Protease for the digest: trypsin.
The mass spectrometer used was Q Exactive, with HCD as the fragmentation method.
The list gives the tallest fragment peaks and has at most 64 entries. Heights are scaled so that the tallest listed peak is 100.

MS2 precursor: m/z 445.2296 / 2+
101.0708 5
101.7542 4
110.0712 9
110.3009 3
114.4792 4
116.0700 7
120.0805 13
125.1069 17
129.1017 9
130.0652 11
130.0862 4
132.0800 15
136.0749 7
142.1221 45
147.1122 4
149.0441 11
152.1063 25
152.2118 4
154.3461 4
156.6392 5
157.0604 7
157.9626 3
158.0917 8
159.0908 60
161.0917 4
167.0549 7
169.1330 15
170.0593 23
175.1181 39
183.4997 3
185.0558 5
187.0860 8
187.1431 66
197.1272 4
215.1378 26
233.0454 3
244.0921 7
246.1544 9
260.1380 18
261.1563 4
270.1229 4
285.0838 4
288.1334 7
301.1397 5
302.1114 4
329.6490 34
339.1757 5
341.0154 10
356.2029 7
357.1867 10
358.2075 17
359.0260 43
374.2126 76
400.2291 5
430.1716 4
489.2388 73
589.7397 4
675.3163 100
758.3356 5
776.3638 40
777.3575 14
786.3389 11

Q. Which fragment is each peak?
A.
ion	m/z
Imm-Q	101.07
y1-NH3	158.09
Imm-W	159.09
y1	175.12
a2	187.14
b2-H2O	197.13
b2	215.14
internal DQ	244.09
y2	246.15
internal TW-CO	260.14
internal TW-H2O	270.12
internal TW	288.13
internal WD	302.11
y5-NH3²⁺	329.65
y3-H2O	356.20
y3-NH3	357.19
y3	374.21
internal WDQ	430.17
y4	489.24
y5	675.32
y6	776.36

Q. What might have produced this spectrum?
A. LTWDQAR (prob. 0.99)

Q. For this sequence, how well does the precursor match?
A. Error in ppm: -0.8 (calculated m/z 445.2300).